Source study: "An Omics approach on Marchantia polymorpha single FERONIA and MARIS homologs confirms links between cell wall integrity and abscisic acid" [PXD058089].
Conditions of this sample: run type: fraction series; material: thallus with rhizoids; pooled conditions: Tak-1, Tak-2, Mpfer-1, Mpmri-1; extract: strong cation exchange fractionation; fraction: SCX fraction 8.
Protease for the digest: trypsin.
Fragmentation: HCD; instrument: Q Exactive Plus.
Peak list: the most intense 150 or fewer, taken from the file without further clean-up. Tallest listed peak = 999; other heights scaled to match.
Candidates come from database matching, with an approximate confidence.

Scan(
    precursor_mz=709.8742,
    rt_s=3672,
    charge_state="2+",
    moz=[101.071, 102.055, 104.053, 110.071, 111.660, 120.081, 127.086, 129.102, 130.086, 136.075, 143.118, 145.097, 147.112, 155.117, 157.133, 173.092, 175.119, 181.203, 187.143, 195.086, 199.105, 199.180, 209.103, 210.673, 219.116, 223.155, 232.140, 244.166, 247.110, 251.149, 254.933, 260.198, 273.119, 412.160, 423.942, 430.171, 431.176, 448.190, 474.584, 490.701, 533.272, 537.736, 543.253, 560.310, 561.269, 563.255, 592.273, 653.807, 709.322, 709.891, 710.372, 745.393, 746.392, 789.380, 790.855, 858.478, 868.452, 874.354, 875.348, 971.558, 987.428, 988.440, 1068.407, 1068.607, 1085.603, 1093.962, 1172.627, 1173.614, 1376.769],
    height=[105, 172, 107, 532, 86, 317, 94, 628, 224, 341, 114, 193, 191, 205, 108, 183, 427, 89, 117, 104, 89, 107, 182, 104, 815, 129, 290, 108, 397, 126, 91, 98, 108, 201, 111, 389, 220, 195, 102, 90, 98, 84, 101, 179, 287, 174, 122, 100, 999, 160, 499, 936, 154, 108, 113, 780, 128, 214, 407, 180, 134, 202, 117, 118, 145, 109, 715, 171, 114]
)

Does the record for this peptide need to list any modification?
Yes, report oxidation on M1.

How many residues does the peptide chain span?
13 residues long.

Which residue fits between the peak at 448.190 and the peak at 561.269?
A difference of 113.079 is observed; it matches leucine or isoleucine (L/I), residue mass 113.084.

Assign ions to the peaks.
mz,ion
175.119,y1 +R
560.310,y5
745.393,y7 +GQ
858.478,y8 +L
971.558,y9 +I
1085.603,y10 +N
1172.627,y11 +S
247.110,b2 +M(ox)V
448.190,b4 +SN
561.269,b5 +I
430.171,b4-H2O
543.253,b5-H2O
219.116,a2
533.272,a5
273.119,internal-QGS
101.071,immonium Q
104.053,immonium M
431.176,b4-H2O isotope
746.392,y7 isotope

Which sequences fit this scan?
M(ox)VSNILGQGSQLR [0.99]

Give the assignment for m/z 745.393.
m/z 745.393 = y7; the last 7 residues (GQGSQLR), charge 1+.

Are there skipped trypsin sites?
Missed cleavages: none.

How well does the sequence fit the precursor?
m/z calculated: 709.8747. Resulting error: -0.6 ppm.

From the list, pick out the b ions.
b2, b4 and b5.